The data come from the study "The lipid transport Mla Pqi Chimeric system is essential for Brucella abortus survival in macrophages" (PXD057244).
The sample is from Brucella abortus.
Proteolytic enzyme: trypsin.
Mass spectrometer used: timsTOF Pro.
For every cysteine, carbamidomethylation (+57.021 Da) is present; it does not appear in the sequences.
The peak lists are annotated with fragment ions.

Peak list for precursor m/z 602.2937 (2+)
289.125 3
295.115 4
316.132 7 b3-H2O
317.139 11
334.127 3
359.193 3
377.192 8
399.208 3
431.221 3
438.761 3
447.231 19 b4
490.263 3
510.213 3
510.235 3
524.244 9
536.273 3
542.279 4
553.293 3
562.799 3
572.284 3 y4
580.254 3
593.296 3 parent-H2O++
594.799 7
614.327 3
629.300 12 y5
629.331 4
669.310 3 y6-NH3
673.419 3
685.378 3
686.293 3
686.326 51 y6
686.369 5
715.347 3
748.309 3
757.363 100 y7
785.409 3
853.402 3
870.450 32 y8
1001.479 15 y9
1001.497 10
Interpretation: TTMIAGGAYYR
Estimated probability: 0.99
Competing matches: none
Mods: none; Elemental formula: C53H82N14O16S; Theoretical neutral mass: 1202.5754 Da; Precursor error: -2.1 ppm; Matched intensity: 66%; Bond coverage: 6 of 10; Measured neutral mass: 1202.573 Da